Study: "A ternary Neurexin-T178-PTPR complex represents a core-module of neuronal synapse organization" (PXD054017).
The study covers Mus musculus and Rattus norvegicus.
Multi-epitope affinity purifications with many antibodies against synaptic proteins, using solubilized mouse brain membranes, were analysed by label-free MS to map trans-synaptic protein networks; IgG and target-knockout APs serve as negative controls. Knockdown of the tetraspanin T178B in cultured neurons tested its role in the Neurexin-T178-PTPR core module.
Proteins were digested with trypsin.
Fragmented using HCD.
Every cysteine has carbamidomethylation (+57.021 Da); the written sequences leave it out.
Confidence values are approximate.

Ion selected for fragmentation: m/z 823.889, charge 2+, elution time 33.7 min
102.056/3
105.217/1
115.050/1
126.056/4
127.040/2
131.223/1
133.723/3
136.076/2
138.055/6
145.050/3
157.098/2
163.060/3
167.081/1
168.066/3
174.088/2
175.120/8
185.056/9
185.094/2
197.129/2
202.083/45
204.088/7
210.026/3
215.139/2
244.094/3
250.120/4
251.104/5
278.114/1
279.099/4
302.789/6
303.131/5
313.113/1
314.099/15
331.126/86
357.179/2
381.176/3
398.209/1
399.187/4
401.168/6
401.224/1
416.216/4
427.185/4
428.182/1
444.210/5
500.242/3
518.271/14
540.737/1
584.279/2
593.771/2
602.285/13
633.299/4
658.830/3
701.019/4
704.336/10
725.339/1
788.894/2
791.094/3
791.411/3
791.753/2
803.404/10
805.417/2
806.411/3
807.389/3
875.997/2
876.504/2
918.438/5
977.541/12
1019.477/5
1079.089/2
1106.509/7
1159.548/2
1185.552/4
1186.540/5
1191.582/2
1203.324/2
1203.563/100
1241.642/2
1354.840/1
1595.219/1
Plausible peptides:
  SNEIPSTDVADQTNR	0.99
Modifications: none
Theoretical neutral mass: 1645.7544 Da
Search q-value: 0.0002
Measured neutral mass: 1645.763 Da
Assigned peaks:
m/z 1203.563: y11
m/z 331.126: b3
m/z 202.083: b2
m/z 314.099: b3-NH3
m/z 518.271: y4
m/z 602.285: y11^2
m/z 803.404: y7
m/z 704.336: y6
m/z 185.056: b2-NH3
m/z 175.120: y1
m/z 1106.509: y10
m/z 401.168: int PSTD
m/z 1019.477: y9
m/z 444.210: b4
m/z 303.131: a3
m/z 918.438: y8
m/z 1186.540: y11-NH3
m/z 633.299: y5
m/z 1185.552: y11-H2O
m/z 427.185: b4-NH3
m/z 416.216: a4
m/z 244.094: int NE
m/z 658.830: y12^2
m/z 102.056: Imm-E
m/z 185.094: int PS
m/z 157.098: int PS-CO
m/z 174.088: a2
m/z 357.179: int NEI
m/z 593.771: y11-NH3^2
m/z 313.113: b3-H2O
m/z 167.081: int PS-H2O